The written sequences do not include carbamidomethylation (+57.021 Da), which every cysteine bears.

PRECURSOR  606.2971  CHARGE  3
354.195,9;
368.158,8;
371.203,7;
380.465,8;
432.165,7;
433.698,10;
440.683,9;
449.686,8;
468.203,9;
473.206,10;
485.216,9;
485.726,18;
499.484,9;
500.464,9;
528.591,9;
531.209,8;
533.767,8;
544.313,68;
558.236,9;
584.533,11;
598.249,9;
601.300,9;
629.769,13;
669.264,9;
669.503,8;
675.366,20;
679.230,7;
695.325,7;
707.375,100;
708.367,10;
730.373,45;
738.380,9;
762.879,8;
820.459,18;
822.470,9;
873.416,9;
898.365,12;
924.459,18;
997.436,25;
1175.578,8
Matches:
1. EKEHEMNVLYGIAQR (0.90)
Explained intensity: 42%; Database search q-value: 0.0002; Neutral mass: 1815.869 Da; Residues the ladder does not order: E1-N7, G11-R15
Peak identities: y5 (544.313), y6 (707.375), y6++ (354.195), y7 (820.459), b7 (898.365), b7++ (449.686), b8 (997.436), b7-H2O++ (440.683)

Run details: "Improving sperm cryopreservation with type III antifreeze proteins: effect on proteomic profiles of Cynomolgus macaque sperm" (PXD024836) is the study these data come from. The sample: organism: Macaca fascicularis; material: sperm. Digestion was done with trypsin. Mass spectrometer used: timsTOF Pro.